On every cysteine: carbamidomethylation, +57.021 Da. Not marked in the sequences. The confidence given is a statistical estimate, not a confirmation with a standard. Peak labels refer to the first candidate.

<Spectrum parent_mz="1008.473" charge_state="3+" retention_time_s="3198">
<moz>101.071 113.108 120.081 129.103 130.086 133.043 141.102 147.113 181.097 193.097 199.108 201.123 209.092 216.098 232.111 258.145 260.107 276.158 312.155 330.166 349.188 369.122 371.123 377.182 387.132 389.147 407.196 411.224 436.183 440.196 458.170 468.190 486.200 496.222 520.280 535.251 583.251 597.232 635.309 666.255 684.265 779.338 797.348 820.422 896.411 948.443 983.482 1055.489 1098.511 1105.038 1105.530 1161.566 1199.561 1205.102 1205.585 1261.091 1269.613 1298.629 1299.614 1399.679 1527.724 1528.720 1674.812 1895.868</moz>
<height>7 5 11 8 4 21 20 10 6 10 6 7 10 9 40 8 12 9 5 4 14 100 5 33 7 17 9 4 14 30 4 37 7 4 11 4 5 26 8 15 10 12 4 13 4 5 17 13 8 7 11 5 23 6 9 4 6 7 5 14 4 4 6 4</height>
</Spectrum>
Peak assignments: no assignments
Top candidate: no peptide assigned

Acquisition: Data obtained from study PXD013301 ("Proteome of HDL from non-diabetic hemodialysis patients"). Source organism: Homo sapiens. The sample was digested using trypsin. Mass spectrometer: Q Exactive.